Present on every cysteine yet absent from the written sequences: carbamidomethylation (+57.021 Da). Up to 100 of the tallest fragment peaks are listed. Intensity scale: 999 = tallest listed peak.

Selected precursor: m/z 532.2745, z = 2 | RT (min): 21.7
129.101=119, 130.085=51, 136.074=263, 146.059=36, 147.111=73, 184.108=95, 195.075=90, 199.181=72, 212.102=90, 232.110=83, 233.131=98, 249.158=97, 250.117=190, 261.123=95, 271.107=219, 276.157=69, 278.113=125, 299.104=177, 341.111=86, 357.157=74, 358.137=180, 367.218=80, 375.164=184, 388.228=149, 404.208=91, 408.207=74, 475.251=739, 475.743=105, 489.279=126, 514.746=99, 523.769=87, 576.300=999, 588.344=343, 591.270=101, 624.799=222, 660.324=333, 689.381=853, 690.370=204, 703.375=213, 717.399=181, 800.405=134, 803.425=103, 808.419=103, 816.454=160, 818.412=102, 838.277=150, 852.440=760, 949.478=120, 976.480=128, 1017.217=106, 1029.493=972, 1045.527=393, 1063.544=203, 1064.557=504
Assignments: y1-H2O = 129.101, y1-NH3 = 130.085, imm. Y = 136.074, y1 = 147.111, a2 = 184.108, b2-NH3 = 195.075, b2 = 212.102, internal PY = 261.123, y2 = 276.157, b3-H2O = 357.157, b3-NH3 = 358.137, b3 = 375.164, y3 = 404.208, y4 = 475.251, precursor-NH3(2+) = 523.769, y5 = 576.300, b6 = 660.324, y6 = 689.381, y7 = 852.440, y8 = 949.478
Top candidate: NPYLTAQEK
Estimated confidence: high, 99%
Mods: none; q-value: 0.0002; From protein: Small ribosomal subunit protein mS31 (mRpS31, Q95S88); Position in protein: 336-344; Taxon: Drosophila melanogaster; Measured neutral mass: 1062.534 Da
Probable second peptide in the scan: NYAGQSCIDVADRK, charge 3, m/z 532.92; its peaks: b2 = 278.113, y4 = 489.279, y5 = 588.344, y6 = 703.375, y7 = 816.454, y8 = 976.480

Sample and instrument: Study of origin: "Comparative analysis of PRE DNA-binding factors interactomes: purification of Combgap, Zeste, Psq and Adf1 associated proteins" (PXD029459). Taxon: Drosophila melanogaster. Experimental condition: strain: S2 cells; material: nuclear extract; extract: immunoprecipitation eluate. Digestion of the proteins employed trypsin. The measurements were made on Orbitrap Fusion Lumos.